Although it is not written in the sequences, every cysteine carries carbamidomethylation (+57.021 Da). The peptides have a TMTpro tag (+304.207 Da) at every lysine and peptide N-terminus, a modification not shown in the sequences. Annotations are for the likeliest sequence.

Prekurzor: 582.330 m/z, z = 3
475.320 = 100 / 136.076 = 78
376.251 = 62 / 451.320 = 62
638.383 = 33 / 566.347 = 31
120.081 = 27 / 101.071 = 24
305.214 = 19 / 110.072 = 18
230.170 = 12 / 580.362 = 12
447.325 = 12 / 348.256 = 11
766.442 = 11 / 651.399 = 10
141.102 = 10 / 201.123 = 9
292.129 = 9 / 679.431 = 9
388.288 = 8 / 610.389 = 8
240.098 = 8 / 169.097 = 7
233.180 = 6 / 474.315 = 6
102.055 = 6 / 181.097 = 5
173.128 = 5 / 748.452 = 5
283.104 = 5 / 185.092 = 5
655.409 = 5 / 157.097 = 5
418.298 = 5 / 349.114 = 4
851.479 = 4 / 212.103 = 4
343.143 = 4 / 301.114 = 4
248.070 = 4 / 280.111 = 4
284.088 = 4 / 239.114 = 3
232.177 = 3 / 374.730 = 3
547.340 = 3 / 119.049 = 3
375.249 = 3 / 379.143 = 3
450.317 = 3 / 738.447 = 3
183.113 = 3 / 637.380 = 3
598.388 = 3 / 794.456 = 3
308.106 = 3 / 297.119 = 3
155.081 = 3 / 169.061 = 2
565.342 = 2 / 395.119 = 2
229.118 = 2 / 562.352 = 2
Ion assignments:
ion	m/z
y1	451.32
y2	566.35
y3	679.43
y4	794.46
y5	851.48
b1	376.25
b2	475.32
b3	638.38
b4	766.44
a1	348.26
a2	447.33
a3	610.39
a4	738.45
internal DL-CO	201.12
internal DL	229.12
internal YQ	292.13
internal QGD	301.11
Imm-Q	101.07
Imm-Y	136.08
tag ion	305.21
Sequences that fit:
1) AVYQQGDLDK, probability 99%
Chemical formula: C65[13C]14H127N15[15N]4O24
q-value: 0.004
Protein's organism: Homo sapiens
Observed mass: 1743.968 Da
Cleavage: one end was not made by the enzyme

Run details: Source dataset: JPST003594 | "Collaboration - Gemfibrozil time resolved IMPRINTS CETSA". The sample is from Homo sapiens. Sample conditions: strain: PC3; fraction: 8. Cleaved with trypsin. Spectra were recorded on Q Exactive using HCD fragmentation.